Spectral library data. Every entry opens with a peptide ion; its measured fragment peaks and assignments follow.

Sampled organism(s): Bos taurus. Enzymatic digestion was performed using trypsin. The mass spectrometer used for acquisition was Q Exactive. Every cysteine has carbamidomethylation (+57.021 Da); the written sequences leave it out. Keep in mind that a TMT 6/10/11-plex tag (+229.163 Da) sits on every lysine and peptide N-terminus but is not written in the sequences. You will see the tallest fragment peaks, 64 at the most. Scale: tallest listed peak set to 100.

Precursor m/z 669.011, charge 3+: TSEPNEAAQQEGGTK
100.112	25	?
101.071	31	imm Q
102.055	36	imm E
110.072	37	?
115.086	9	?
138.055	34	?
146.092	7	?
168.066	7	?
175.119	31	?
183.076	8	?
200.103	17	int. AQ
212.103	24	int. PN
230.170	90	intact tag
239.115	11	?
240.097	21	int. QE-18
247.196	8	?
248.180	47	?
257.124	14	int. QQ
258.108	14	int. QE
287.186	7	?
299.673	7	?
301.207	7	?
324.118	8	?
331.217	16	b1
341.146	29	int. EPN
361.024	7	?
376.275	47	y1
379.700	7	?
415.731	11	y6-18(2+)
418.249	10	b2
444.219	54	?
477.324	24	y2
479.742	18	?
519.297	10	a3
529.208	7	?
534.343	19	y3
546.289	7	?
547.292	100	b3
591.366	98	y4
636.885	12	?
644.342	9	b4
652.613	21	?
652.861	7	?
653.598	11	?
653.854	11	?
654.102	11	?
699.323	15	?
702.390	20	y5-18
720.411	39	y5
721.402	18	?
758.387	41	b5
813.418	8	?
818.764	8	?
831.427	16	?
840.409	7	?
840.736	13	?
848.470	29	y6
859.430	11	a6
887.430	37	b6
930.466	7	a7
958.470	42	b7
959.488	25	?
1029.501	29	b8
1157.561	13	b9
Certainty: almost certain, 99%

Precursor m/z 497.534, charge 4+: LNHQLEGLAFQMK
101.071	17	imm Q
103.055	9	?
104.053	5	imm M
110.072	11	imm H
120.081	100	imm F
132.081	1	?
136.076	3	?
159.092	10	?
165.102	4	?
167.081	7	?
187.071	2	int. EG
191.118	3	?
197.129	2	?
215.140	1	?
230.171	14	intact tag
248.181	5	?
263.160	2	?
276.134	2	int. FQ
283.684	3	?
297.682	5	b3(2+)
300.155	4	int. LEG
306.195	18	?
309.185	5	?
332.685	2	?
343.253	2	b1
347.714	9	?
353.198	4	b4-17(2+)
361.209	3	?
361.711	50	b4(2+)
375.273	2	?
376.275	34	y1
395.743	2	?
404.256	5	?
418.253	15	b5(2+)
457.296	7	b2
468.776	2	?
474.263	3	b6-17(2+)
482.774	16	b6(2+)
502.277	2	b7-18(2+)
502.772	8	b7-17(2+)
506.313	2	?
507.316	33	y2
510.785	3	?
511.285	54	b7(2+)
527.306	1	?
544.824	1	?
545.320	2	?
553.830	11	?
559.325	2	?
566.360	4	a3
567.827	9	b8(2+)
594.356	17	b3
603.345	6	b9(2+)
616.325	2	?
617.353	2	?
618.348	15	y3-17
630.367	4	?
635.374	5	y3
645.869	1	?
694.419	1	a4
701.404	3	?
722.414	7	b4
835.498	2	b5
1021.562	2	b7
Certainty: almost certain, 99%

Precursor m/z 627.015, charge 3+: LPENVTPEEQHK
102.055	6	imm E
110.072	32	imm H
112.087	14	?
115.087	6	?
116.071	7	?
136.076	7	?
158.092	11	?
173.150	5	?
175.119	68	?
176.159	7	?
188.160	9	?
199.107	12	?
227.102	19	?
230.170	100	intact tag
247.197	5	?
248.180	23	?
255.108	11	?
257.171	14	y2(2+)
272.135	25	?
289.161	7	?
312.687	9	y3-17(2+)
315.259	11	a1
341.146	9	int. PEN
343.254	37	b1
356.145	9	int. PEE
371.203	5	?
376.275	49	y1
376.715	5	y4-18(2+)
433.745	5	?
498.768	21	y6(2+)
513.334	28	y2
569.350	19	b3
588.347	16	?
604.295	6	?
617.295	8	?
617.792	15	?
624.370	7	y3-17
624.853	6	?
636.265	6	?
641.392	8	y3
655.398	7	a4
658.452	5	?
664.264	15	?
683.392	52	b4
723.297	6	?
733.281	8	?
751.295	31	?
754.466	9	a5
770.434	6	y4
782.461	17	b5
836.385	14	?
864.377	35	?
865.367	14	?
883.506	15	b6
963.444	15	?
996.529	25	y6
1022.433	9	?
1076.437	7	?
1077.471	12	?
1093.464	19	?
1094.468	42	?
1095.455	23	?
1096.474	26	?
1097.461	16	?
Certainty: almost certain, 99%

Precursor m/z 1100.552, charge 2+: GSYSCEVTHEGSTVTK
110.071	21	imm H
138.055	23	?
157.132	12	?
168.065	7	?
175.156	12	?
188.159	10	?
204.086	7	?
229.167	6	?
230.170	100	intact tag
239.114	7	int. TH
248.181	6	?
259.196	5	a1
267.109	5	int. HE
287.191	12	b1
346.229	10	a2
374.223	26	b2
376.275	52	y1
477.323	53	y2
509.293	17	a3
537.287	23	b3
576.392	19	y3
596.324	6	a4
624.318	18	b4
625.788	5	b9(2+)
677.440	16	y4
690.310	6	b10(2+)
694.322	5	?
756.355	10	a5
764.472	11	y5
784.349	17	b5
803.854	6	b13-18(2+)
821.492	53	y6
885.396	22	a6
912.394	5	?
913.390	74	b6
932.518	6	y7-18
950.534	34	y7
957.457	5	y15(2+)
984.466	15	a7
1012.459	50	b7
1021.988	5	?
1022.492	10	?
1069.509	14	?
1078.537	16	?
1082.543	7	?
1085.524	8	?
1087.594	34	y8
1091.037	5	?
1091.548	40	parent-18(2+)
1095.490	12	b8-18
1113.507	35	b8
1188.642	34	y9
1222.578	9	a9
1232.554	6	b9-18
1250.565	18	b9
1287.713	11	y10
1351.609	8	a10
1379.613	23	b10
1416.740	5	y11
1436.637	6	b11
1576.764	5	?
1663.818	6	y13
1723.759	6	?
2043.971	7	?
Certainty: almost certain, 99%

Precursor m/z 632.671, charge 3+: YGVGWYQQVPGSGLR
101.071	19	imm Q
102.055	3	?
110.072	31	?
115.087	3	?
116.071	3	?
119.049	7	?
120.081	13	?
132.081	4	?
136.076	100	imm Y
146.092	5	?
155.081	6	int. PG
158.092	6	y1-17
159.092	34	imm W
169.097	3	?
175.119	21	y1
181.097	8	?
183.113	4	?
187.087	4	?
188.160	3	?
200.139	4	?
230.114	3	?
230.170	31	intact tag
239.114	8	?
240.097	8	?
242.113	4	int. PGS
244.108	4	int. GW
248.180	28	?
257.124	5	int. QQ
292.129	13	int. YQ
293.669	11	y6(2+)
299.134	6	int. PGSG
316.113	3	?
345.227	3	y3
365.239	3	a1
376.276	10	?
384.224	8	?
393.233	8	b1
396.715	4	?
412.219	4	int. PGSGL
432.256	3	y4
450.255	10	b2
473.331	6	?
477.324	3	?
489.277	11	y5
521.329	8	a3
526.297	4	?
549.323	17	b3
569.304	8	y6-17
586.330	91	y6
605.346	3	?
606.345	43	b4
675.366	3	?
685.399	14	y7
764.428	26	a5
792.424	42	b5
796.433	3	y8-17
813.456	14	y8
826.424	3	?
924.493	4	y9-17
927.493	6	a6
941.515	6	y9
955.487	15	b6
1083.544	7	b7
1211.609	3	b8
Certainty: almost certain, 99%

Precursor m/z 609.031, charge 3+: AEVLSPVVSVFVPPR
112.087	4	imm R-17
116.071	4	?
120.081	31	imm F
157.097	4	int. SP-28
158.092	5	y1-17
159.113	19	int. VS-28
169.133	52	int. PV-28
175.119	42	y1
183.113	6	int. LS-18
185.091	5	int. SP
187.108	17	int. VS
197.128	35	int. PV
201.123	13	int. LS
212.139	15	?
219.149	14	int. VF-28
229.118	7	int. EV
230.170	11	intact tag
247.144	11	int. VF
255.145	19	y2-17
268.165	8	?
272.172	11	y2
284.160	6	int. SPV
296.197	5	int. PVV
301.208	8	b1
309.192	10	?
334.176	10	int. SVF
351.214	8	y3-18
352.198	54	y3-17
356.215	31	?
365.219	26	?
369.224	85	y3
376.276	12	?
383.229	4	int. SPVV
390.745	6	?
402.255	7	a2
404.742	15	?
413.747	7	?
430.250	42	b2
433.246	4	int. VSVF
463.310	10	?
468.293	35	y4
501.323	11	a3
528.320	4	?
529.318	62	b3
546.381	13	?
614.407	5	a4
615.361	88	y5
642.402	59	b4
659.466	5	?
701.429	9	?
710.421	4	?
711.423	84	b5-18
714.429	21	y6
728.428	7	?
729.434	100	b5
764.482	4	?
801.461	56	y7
826.489	4	b6
897.558	6	a7
900.529	32	y8
925.555	34	b7
999.599	5	y9
1093.644	12	b9-18
1096.652	6	y10
Certainty: almost certain, 99%